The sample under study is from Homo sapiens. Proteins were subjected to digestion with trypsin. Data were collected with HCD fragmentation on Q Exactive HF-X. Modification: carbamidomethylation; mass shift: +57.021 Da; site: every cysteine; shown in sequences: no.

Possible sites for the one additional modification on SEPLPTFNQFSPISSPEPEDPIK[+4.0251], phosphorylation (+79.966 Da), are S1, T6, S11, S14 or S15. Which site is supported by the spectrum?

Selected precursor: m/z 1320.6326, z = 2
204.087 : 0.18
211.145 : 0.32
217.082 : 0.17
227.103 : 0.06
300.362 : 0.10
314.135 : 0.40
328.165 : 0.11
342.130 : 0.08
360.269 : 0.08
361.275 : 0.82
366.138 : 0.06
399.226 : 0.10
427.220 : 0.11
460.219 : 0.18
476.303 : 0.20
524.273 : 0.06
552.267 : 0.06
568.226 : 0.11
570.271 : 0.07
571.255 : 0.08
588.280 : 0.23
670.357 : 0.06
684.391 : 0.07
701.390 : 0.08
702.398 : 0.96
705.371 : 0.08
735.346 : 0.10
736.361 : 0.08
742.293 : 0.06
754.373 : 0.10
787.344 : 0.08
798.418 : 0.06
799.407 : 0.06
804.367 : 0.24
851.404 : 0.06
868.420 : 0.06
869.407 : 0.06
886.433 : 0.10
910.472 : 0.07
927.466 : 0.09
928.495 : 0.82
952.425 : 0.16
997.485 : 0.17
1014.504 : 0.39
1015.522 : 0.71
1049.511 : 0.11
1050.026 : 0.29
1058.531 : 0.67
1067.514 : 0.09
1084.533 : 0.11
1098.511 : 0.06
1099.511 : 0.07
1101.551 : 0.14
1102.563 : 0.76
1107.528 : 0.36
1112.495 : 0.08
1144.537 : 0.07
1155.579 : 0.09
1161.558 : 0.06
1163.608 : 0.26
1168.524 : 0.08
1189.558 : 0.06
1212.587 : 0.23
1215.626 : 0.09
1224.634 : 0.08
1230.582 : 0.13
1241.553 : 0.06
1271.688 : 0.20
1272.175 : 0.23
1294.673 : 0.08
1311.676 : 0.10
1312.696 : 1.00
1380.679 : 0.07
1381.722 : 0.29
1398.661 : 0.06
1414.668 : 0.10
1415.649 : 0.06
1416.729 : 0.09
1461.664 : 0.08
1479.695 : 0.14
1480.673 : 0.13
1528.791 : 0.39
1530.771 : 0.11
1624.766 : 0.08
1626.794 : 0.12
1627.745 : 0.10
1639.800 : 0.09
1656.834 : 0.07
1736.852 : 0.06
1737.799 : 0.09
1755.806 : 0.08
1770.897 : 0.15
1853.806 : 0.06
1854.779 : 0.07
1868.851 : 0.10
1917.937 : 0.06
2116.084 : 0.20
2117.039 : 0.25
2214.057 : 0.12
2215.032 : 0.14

Modified at S11: SEPLPTFNQFS[+79.9663]PISSPEPEDPIK[+4.0251]. Putting the modification on S11 matches y10 at 1102.563 and y12 at 1312.696; putting it on S14 does not. The assignment to S11 agrees with y9 at 1015.522, y10 at 1102.563 and y12 at 1312.696, while the assignment to S15 does not. Judged by b10 at 1161.558, y13 at 1479.695 and y16 at 1868.851, the fit is to S11 and not to T6.

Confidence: confident, 99%
Assigned peaks: {"211.15": "int PL", "217.08": "b2", "227.10": "int EP", "314.14": "b3", "342.13": "int PED", "361.28": "y3", "399.23": "a4", "427.22": "b4", "460.22": "int PTFN", "476.30": "y4", "524.27": "b5", "552.27": "int PEDPI", "568.23": "int PEPED", "588.28": "int PTFNQ", "670.36": "int PLPTFN", "684.39": "y6-18", "702.40": "y6", "735.35": "int PTFNQF", "754.37": "b7-18", "868.42": "b8-18", "869.41": "b8-17", "886.43": "b8", "928.50": "y8", "1015.52": "y9", "1058.53": "y19-98^2", "1098.51": "y19-18^2", "1102.56": "y10", "1107.53": "y19^2", "1144.54": "b10-17", "1161.56": "b10", "1163.61": "y21-98^2", "1212.59": "y21^2", "1230.58": "b11-98", "1312.70": "y12", "1381.72": "y13-98", "1479.70": "y13", "1528.79": "y14-98", "1656.83": "y15-98", "1737.80": "y15-17", "1770.90": "y16-98", "1868.85": "y16"}